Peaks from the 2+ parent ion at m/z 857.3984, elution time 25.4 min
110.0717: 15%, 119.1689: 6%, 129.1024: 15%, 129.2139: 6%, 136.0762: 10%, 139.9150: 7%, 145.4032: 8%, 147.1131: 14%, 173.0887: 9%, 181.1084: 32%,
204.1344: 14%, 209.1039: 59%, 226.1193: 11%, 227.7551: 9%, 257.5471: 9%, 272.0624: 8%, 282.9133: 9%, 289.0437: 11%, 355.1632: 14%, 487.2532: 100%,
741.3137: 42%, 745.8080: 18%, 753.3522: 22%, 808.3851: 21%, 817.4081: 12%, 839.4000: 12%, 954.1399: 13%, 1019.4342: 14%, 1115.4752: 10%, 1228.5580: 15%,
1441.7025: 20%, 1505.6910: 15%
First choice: HAPQEM[Oxidation]EQFLPGEGK, 0.90
Calculated monoisotopic mass: 1712.7828 Da
Mass error: -0.3 ppm
Share of listed intensity explained: 57%
Bonds covered: 4 of 14
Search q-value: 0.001
Protein match: Proton-coupled amino acid transporter-like protein pathetic (path, Q9VT04)
Residues: 11-25
Precursor neutral mass: 1712.782 Da
Identified fragments: H immonium = 110.0717; y1-H2O = 129.1024; y1 = 147.1131; a2 = 181.1084; y2 = 204.1344; b2 = 209.1039; internal-PQ = 226.1193; internal-PQE = 355.1632; y5 = 487.2532; y13++ = 753.3522; y13-CH4SO = 1441.7025; y13 = 1505.6910

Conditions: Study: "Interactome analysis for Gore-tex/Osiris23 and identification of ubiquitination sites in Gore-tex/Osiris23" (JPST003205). Sample source (organism): Drosophila melanogaster. Recorded for this sample: strain: Schneider 2 (S2) cells; material: cultured cells; medium: Sf-900II serum-free medium. Protein digestion was performed with trypsin.